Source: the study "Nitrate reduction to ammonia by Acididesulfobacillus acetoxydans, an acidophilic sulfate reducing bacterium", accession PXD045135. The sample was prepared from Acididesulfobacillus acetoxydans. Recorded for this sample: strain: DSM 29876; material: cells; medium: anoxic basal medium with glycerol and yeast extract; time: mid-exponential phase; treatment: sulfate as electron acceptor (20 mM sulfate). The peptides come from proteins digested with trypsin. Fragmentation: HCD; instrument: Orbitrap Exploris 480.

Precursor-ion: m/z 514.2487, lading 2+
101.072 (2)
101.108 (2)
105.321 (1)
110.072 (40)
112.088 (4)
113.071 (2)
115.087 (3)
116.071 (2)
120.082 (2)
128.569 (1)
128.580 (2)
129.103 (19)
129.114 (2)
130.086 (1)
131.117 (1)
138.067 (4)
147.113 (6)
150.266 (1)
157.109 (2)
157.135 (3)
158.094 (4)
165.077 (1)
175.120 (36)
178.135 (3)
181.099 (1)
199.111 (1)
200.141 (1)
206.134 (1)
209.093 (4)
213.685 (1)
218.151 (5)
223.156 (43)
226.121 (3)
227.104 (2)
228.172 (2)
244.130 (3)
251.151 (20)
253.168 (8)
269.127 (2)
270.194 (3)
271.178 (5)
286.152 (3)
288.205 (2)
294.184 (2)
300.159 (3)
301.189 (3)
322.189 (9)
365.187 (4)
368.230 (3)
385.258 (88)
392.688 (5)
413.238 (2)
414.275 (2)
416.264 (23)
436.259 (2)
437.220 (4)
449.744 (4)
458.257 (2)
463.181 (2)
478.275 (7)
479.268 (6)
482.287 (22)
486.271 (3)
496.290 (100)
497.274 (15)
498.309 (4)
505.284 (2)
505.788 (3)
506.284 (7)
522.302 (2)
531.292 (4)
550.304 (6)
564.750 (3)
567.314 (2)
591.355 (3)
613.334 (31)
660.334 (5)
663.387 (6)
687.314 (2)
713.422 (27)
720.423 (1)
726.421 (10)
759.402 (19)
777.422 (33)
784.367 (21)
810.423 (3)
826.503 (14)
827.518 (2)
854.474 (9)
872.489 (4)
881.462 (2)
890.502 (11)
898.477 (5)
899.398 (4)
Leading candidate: KDPYSDFR
Confidence: 90%
Not ruled out: n/a
Intensity explained: 13%; Bond coverage: 6 of 7; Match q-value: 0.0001; Protein: Cro/C1-type HTH domain protein (DEACI_0087, A0A8S0Y1G7); Organism: Acididesulfobacillus acetoxydans; Precursor neutral mass: 1026.483 Da
Explained peaks: 101.108 [a1]; 112.088 [Imm-R-NH3]; 120.082 [Imm-F]; 129.114 [Imm-R]; 157.109 [y1-H2O]; 158.094 [y1-NH3]; 175.120 [y1]; 226.121 [b2-H2O]; 227.104 [b2-NH3]; 244.130 [b2]; 322.189 [y2]; 392.688 [y6²⁺]; 437.220 [y3]; 687.314 [y5]; 784.367 [y6]; 899.398 [y7]